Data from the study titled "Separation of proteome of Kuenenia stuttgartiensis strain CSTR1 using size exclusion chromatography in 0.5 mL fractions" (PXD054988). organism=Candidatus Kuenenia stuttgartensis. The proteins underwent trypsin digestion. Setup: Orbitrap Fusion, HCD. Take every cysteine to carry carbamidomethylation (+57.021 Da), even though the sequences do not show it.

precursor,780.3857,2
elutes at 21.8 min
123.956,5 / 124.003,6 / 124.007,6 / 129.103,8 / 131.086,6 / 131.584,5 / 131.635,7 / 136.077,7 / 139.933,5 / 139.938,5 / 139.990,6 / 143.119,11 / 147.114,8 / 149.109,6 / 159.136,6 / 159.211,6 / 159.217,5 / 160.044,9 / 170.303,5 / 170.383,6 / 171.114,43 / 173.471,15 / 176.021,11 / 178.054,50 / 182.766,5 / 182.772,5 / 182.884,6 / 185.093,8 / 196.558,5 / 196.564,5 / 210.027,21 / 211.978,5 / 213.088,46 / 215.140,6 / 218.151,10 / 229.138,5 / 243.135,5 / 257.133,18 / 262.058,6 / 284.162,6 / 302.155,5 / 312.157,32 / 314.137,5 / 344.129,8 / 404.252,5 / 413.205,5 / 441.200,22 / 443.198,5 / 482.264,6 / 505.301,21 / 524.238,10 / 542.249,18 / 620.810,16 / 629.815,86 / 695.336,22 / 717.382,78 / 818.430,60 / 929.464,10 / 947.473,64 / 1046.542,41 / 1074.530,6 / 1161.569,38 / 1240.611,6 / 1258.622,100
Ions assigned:
147.114,y_1 +K
218.151,y_2 +A
404.252,y_4 +SV
505.301,y_5 +T
717.382,y_7 +PD
818.430,y_8 +T
947.473,y_9 +E
1046.542,y_10 +V
1161.569,y_11 +D
1258.622,y_12 +P
629.815,y_12++
695.336,y_13++ +M
171.114,b_2 +VA
302.155,b_3 +M
129.103,y_1-H2O
929.464,y_9-H2O
1240.611,y_12-H2O
620.810,y_12-H2O++
143.119,a_2
185.093,int(PD-CO)
213.088,int(PD)
312.157,int(PDV)
314.137,int(TPD)
344.129,int(MPD)
441.200,int(PDVE)
443.198,int(MPDV)
542.249,int(PDVET)
Candidate: VAMPDVETPDTSVAK
Probability: 0.99
Calculated mass: 1558.7549 Da; Share of listed intensity explained: 72%; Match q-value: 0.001; Termini: one end was not made by the enzyme